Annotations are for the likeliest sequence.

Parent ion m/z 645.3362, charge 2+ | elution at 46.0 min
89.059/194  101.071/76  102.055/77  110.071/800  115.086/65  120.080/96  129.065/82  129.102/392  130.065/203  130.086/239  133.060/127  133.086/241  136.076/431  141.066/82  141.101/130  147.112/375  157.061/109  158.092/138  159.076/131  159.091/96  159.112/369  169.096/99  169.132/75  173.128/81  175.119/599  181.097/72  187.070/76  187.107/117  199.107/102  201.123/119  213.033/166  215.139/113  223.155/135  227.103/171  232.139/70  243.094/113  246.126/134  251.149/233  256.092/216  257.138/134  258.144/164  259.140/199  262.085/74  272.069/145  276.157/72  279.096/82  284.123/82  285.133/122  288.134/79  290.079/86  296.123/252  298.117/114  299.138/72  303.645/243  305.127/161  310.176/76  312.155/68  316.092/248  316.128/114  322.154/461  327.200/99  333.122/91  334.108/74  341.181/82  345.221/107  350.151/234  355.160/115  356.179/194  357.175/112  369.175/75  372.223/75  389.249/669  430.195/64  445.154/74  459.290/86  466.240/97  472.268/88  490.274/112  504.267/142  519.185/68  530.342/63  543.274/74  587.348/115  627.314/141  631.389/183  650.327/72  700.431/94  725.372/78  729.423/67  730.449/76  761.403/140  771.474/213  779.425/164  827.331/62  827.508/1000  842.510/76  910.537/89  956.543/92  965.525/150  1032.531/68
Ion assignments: {"175.119": "y1 +R", "232.139": "y2 +G", "345.221": "y3 +L", "530.342": "y4 +K(cam)", "631.389": "y5 +T", "730.449": "y6 +V", "827.508": "y7 +P", "316.128": "b2 +EW", "158.092": "y1-NH3", "956.543": "y8-H2O", "298.117": "b2-H2O", "445.154": "b3-H2O", "102.055": "a1", "288.134": "a2", "159.091": "immonium W"}
Proposed sequence: EWM(ox)PVTK(cam)LGR
P(correct): 0.90
Modifications: oxidation on M3 and carbamidomethylation on K7; Formula: C57H92N16O16S; Calculated monoisotopic mass: 1288.6598 Da; Error: -1.5 ppm; Explained intensity: 18%; Protein: Small ribosomal subunit protein uS5 (RPS2, P15880); Position in protein: 59-68; Measured neutral mass: 1288.658 Da

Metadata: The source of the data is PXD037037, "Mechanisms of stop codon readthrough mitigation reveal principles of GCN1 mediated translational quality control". The study covers Caenorhabditis elegans and Homo sapiens. The enzyme used for digestion was trypsin. Tandem mass spectra were obtained on Q Exactive HF by means of HCD fragmentation.